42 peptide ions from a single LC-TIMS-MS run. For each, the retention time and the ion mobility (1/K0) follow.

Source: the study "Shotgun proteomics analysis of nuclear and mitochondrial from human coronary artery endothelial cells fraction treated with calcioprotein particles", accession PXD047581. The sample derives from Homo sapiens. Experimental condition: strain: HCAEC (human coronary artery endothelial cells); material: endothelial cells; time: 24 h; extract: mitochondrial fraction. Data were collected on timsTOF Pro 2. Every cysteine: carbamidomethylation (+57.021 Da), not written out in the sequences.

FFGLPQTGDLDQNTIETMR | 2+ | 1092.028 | 45.5 min | 1.207
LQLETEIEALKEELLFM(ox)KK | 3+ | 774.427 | 48.8 min | 1.014
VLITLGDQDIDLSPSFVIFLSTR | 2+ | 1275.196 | 53.7 min | 1.371
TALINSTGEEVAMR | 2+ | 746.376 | 24.3 min | 1.006
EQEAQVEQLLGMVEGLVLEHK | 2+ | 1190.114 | 53.4 min | 1.365
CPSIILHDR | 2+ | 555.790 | 13.5 min | 0.886
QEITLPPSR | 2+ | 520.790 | 18.0 min | 0.840
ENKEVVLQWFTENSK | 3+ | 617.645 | 36.6 min | 0.836
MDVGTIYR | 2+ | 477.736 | 20.4 min | 0.807
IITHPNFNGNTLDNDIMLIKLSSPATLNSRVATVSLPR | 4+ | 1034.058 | 47.0 min | 1.117
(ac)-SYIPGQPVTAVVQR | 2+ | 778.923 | 38.7 min | 1.030
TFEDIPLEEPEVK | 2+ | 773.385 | 35.8 min | 1.023
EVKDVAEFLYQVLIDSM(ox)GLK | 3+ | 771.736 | 53.7 min | 0.922
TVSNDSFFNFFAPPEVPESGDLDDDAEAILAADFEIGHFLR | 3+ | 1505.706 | 54.4 min | 1.255
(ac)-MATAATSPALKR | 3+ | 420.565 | 20.1 min | 0.725
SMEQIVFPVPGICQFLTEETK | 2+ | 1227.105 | 52.5 min | 1.308
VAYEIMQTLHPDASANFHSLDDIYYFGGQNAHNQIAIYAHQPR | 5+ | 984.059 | 45.3 min | 1.124
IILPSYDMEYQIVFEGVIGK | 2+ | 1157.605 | 52.3 min | 1.285
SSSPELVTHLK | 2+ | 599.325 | 14.6 min | 0.926
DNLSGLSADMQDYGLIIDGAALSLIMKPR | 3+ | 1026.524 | 53.9 min | 1.246
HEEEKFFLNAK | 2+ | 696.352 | 15.0 min | 1.017
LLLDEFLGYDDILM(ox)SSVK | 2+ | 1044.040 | 52.6 min | 1.224
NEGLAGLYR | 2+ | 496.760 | 16.8 min | 0.840
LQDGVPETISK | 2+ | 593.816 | 16.9 min | 0.886
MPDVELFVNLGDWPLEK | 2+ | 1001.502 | 52.5 min | 1.173
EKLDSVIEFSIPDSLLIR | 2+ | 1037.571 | 50.6 min | 1.192
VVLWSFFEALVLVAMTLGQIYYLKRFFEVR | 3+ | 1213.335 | 54.8 min | 1.307
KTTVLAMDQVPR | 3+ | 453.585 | 19.2 min | 0.769
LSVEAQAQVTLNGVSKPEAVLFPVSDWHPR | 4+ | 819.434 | 45.9 min | 1.058
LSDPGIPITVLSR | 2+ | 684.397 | 40.2 min | 0.983
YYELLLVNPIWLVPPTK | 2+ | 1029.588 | 53.4 min | 1.207
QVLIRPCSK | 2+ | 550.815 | 9.8 min | 0.881
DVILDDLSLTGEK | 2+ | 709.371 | 42.5 min | 0.977
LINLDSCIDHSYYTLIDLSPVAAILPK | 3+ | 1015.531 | 53.2 min | 1.064
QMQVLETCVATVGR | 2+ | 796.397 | 29.1 min | 1.031
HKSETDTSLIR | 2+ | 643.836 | 8.1 min | 0.931
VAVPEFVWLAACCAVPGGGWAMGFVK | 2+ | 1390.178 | 53.6 min | 1.377
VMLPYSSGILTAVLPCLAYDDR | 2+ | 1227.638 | 52.7 min | 1.310
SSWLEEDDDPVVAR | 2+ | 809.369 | 31.8 min | 1.017
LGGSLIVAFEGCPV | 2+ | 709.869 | 49.9 min | 0.987
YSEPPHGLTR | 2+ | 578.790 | 9.9 min | 0.876
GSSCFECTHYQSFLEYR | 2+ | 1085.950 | 30.8 min | 1.185